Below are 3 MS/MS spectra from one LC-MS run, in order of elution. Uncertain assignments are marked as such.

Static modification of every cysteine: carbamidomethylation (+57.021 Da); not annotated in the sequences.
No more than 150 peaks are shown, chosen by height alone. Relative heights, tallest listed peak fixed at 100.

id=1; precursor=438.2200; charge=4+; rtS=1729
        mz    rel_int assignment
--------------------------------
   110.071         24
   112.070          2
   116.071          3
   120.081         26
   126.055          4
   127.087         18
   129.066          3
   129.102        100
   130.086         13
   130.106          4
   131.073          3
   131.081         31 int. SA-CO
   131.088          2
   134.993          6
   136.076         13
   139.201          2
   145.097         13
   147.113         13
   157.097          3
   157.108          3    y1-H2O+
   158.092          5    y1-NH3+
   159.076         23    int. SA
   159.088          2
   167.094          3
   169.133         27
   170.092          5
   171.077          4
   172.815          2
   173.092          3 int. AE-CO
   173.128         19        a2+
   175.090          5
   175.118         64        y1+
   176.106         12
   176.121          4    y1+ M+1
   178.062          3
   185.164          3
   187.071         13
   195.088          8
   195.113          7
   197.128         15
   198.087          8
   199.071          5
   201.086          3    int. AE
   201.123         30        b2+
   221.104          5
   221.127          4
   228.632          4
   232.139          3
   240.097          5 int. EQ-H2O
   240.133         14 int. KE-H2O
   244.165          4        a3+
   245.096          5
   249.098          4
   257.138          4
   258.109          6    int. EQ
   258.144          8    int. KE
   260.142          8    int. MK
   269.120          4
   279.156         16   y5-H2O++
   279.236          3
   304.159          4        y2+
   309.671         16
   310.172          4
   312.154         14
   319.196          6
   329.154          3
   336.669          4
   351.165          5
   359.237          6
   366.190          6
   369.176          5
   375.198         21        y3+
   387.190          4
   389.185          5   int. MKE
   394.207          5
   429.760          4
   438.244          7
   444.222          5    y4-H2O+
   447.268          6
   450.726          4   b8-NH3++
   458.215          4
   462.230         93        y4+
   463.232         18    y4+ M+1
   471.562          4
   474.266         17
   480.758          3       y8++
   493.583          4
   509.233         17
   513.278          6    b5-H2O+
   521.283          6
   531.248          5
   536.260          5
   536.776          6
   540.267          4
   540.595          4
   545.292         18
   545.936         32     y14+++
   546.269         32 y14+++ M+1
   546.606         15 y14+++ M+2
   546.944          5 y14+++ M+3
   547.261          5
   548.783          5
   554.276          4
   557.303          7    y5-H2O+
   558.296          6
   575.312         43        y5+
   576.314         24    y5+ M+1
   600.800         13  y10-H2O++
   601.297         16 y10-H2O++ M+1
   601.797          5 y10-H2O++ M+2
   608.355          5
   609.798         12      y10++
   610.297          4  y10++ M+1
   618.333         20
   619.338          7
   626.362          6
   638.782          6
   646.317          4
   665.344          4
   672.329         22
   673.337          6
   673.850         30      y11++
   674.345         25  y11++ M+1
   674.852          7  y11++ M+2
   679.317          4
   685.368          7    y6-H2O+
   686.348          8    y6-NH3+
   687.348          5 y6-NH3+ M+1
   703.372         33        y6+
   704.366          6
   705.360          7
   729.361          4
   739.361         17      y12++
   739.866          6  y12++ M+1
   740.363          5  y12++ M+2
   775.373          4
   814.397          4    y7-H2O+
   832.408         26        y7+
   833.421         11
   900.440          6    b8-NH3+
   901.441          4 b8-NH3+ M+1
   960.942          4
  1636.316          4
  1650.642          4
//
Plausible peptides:
1) ISAMKEEKEQLSAER via the M+1 peak [0.90]
Elemental formula: C72H125N21O27S | Monoisotopic mass: 1747.8774 Da | Bond coverage: 13 of 14 | Source protein: Structural maintenance of chromosomes protein 3 (SMC3, Q9UQE7) | Taxon: Homo sapiens

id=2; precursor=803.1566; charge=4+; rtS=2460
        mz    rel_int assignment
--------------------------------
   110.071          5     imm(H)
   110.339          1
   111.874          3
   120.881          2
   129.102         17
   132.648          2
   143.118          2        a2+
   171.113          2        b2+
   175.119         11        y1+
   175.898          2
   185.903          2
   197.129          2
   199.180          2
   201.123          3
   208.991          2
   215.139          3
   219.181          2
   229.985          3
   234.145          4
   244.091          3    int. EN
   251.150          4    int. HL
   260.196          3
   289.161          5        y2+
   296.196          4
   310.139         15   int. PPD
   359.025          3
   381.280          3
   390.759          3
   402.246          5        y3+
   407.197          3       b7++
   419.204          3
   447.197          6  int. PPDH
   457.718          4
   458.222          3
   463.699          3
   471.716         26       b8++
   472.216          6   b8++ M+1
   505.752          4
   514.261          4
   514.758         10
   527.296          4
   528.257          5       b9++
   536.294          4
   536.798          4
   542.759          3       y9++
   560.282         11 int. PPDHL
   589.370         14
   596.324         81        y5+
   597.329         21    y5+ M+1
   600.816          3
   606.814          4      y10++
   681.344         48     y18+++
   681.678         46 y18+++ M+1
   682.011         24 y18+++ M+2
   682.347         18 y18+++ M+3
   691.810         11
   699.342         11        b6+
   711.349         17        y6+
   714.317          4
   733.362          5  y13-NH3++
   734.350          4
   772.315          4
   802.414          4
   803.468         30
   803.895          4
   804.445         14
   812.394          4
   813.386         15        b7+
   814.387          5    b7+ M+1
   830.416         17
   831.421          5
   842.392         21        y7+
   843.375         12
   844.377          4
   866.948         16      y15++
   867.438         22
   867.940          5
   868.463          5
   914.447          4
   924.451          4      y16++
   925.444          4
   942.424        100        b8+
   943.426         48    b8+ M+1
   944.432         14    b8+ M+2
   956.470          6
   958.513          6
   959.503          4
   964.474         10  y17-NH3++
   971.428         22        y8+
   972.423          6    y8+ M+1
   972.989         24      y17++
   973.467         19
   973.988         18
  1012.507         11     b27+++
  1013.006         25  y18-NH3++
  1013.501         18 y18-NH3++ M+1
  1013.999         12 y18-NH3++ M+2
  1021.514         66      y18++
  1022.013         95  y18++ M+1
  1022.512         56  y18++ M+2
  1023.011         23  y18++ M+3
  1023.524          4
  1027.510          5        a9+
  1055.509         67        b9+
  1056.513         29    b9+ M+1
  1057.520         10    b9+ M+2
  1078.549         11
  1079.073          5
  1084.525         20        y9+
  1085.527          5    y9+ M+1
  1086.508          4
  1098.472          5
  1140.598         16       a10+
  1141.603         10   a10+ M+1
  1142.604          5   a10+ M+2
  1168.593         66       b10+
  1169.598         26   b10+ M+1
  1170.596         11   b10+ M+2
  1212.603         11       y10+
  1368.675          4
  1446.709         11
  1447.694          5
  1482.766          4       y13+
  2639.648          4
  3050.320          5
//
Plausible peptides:
1) VANREENEILPPDHLNGVKLEMDGHLNR [0.99]
Elemental formula: C136H221N43O45S | Monoisotopic mass: 3208.6047 Da | Precursor mass error: -2.3 ppm | Bond coverage: 19 of 27 | Source protein: 45 kDa calcium-binding protein (SDF4, Q9BRK5) | Taxon: Homo sapiens

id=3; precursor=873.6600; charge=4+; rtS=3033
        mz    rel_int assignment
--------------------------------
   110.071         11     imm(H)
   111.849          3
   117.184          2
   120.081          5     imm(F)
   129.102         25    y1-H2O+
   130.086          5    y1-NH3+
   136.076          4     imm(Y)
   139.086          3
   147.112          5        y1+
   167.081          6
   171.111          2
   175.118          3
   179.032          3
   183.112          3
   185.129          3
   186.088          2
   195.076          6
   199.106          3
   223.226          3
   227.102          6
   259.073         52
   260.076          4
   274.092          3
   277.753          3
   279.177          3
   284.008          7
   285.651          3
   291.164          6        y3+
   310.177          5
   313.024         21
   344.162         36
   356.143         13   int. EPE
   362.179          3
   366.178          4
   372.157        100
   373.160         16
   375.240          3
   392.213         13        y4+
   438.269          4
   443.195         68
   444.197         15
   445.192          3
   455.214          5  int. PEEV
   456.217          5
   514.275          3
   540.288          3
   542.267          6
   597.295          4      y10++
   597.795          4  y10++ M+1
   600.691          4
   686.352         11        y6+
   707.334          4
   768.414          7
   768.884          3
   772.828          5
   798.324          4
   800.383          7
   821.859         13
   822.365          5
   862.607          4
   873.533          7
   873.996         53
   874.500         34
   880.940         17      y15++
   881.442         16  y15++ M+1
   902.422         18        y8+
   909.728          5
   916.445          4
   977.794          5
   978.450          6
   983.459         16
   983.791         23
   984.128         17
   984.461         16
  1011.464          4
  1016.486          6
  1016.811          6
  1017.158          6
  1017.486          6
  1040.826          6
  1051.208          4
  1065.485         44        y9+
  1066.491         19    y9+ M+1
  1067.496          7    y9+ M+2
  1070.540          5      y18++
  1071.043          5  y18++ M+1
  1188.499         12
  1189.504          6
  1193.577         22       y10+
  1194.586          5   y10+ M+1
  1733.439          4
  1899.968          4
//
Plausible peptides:
1) QMIAVADEN(deam)QNHHLEPEEVLKYSEFFTGSK [0.25]
2) QMIAVADENQN(deam)HHLEPEEVLKYSEFFTGSK [0.25]
3) QMIAVADENQ(deam)NHHLEPEEVLKYSEFFTGSK [0.20]
4) QMIAVADENQNHHLEPEEVLKYSEFFTGSK via the M+1 peak [0.15]
5) another sequence or form [0.15]
Source protein: 45 kDa calcium-binding protein (SDF4, Q9BRK5) | Taxon: Homo sapiens

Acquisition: The biological source of the sample is Homo sapiens. Digestion enzyme: trypsin. Fragmented by HCD.